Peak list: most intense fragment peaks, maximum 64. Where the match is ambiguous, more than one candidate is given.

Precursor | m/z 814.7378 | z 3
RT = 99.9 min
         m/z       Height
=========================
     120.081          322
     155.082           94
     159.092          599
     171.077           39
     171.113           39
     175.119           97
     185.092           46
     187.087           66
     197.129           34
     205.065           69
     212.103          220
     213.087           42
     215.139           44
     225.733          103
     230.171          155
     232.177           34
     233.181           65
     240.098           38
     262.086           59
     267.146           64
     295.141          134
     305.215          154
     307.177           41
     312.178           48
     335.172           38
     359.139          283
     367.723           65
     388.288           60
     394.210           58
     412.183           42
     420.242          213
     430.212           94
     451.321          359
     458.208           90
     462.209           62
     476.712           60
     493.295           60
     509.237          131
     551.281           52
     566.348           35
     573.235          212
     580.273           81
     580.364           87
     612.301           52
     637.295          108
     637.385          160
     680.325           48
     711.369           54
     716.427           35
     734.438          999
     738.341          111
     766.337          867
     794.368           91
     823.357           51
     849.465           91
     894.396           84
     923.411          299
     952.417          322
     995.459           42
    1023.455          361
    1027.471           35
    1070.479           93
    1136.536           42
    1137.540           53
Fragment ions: y1 = 451.321; y2 = 580.364; y3 = 637.385; y4 = 734.438; y4++ = 367.723; y5 = 849.465; b1 = 420.242; b2 = 580.273; b3 = 637.295; b4 = 766.337; b5 = 952.417; b6 = 1023.455; b7 = 1136.536; y4-H2O = 716.427; a4 = 738.341; a6 = 995.459; int PG = 155.082; int DP-CO = 185.092; int GM(+15.99) = 205.065; int PGG = 212.103; int DP = 213.087; int GGM(+15.99) = 262.086; int PGGM(+15.99) = 359.139; int PGGM(+15.99)V = 458.208; int PGGM(+15.99)VD = 573.235; Imm-W = 159.092; whole tag = 305.215; b7 13C = 1137.540
Candidates, best first:
* (+304.21)-DC(+57.02)GEWAIPGGM(+15.99)VDPGEK(+304.21) [98%]
Modifications: a TMTpro tag on the N-terminus, carbamidomethylation on C2, oxidation on M11 and a TMTpro tag on K17 | Molecular formula: C93[13C]14H166N22[15N]4O34S2 | Precursor error: +2.6 ppm | Backbone bonds with an ion: 12 of 16 | From protein: ADP-ribose pyrophosphatase, mitochondrial (Nudt9, Q5XIG0) | Position in protein: 206-222 | Taxon: Rattus norvegicus

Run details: The sample derives from Rattus norvegicus. Experimental condition: material: whole brain. Enzyme: trypsin. Run on Orbitrap Fusion, fragmented with HCD.